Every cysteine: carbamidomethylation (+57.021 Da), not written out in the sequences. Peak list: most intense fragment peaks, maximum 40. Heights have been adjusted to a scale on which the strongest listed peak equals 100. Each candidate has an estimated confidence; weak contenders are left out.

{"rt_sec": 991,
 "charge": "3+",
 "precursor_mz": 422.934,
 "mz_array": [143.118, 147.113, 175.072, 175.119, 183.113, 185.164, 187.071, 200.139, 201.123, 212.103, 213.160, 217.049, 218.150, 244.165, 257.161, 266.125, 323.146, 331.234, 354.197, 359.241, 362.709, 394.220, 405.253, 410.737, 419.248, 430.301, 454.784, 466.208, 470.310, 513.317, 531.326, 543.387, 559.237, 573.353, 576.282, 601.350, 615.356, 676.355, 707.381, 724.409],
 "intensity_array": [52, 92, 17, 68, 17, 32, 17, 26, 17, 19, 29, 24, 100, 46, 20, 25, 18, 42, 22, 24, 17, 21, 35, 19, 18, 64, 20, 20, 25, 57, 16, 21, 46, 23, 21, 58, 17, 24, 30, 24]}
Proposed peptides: {"LRKDPNIVIAK": 0.99}
Modified residues: none; Elemental formula: C57H103N17O15; Backbone bonds with an ion: 6 of 10; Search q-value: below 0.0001
Labelled peaks: y2 at 218.150, y1 at 147.113, y4 at 430.301, b4 at 513.317, y3 at 331.234, internal-IV-CO at 185.164, b6-NH3 at 707.381, internal-IV at 213.160, y2-H2O at 200.139, b6 at 724.409, b6-NH3++ at 354.197, y5 at 543.387, b4++ at 257.161, internal-PN at 212.103, b7-NH3++ at 410.737, b7++ at 419.248, b6++ at 362.709, y2-NH3 at 201.123

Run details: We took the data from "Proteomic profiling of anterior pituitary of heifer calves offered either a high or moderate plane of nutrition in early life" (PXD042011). In terms of species, the sample is from Bos taurus. Experimental condition: material: anterior pituitary; time: 21 weeks of age. Enzyme used for proteolysis: trypsin. The fragmentation method was HCD, and the measurements were made on Q Exactive HF.